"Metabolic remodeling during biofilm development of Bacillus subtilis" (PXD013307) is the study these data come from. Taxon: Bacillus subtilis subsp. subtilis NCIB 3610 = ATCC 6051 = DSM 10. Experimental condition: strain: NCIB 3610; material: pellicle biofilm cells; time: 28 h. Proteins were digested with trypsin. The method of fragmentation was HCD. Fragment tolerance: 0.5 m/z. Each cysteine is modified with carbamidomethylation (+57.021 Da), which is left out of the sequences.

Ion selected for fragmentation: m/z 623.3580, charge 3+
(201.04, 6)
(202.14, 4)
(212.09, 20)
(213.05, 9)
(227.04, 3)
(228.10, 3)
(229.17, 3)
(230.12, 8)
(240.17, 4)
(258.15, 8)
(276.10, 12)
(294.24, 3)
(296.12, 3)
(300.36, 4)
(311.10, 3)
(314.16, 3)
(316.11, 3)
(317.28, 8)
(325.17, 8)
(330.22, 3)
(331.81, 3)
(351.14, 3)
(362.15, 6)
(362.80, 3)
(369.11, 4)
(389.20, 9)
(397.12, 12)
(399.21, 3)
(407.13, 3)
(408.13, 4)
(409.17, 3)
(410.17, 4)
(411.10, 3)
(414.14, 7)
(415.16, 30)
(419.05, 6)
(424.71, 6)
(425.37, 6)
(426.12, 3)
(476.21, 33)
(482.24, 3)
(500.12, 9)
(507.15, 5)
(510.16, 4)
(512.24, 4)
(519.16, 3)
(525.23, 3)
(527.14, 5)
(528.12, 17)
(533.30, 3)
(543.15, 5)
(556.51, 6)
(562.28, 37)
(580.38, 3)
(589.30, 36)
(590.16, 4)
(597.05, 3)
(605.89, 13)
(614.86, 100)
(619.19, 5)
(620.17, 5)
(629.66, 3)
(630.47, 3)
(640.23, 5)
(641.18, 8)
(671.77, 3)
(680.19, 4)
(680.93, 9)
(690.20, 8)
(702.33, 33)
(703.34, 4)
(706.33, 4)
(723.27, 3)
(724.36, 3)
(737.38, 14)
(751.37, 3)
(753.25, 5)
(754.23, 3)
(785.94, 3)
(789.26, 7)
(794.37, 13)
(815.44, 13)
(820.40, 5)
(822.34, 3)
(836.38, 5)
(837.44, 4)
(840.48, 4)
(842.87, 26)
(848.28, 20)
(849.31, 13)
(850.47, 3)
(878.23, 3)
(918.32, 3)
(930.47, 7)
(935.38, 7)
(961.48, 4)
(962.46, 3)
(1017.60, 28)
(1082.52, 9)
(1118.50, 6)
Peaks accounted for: no assignments
Possible identities: unknown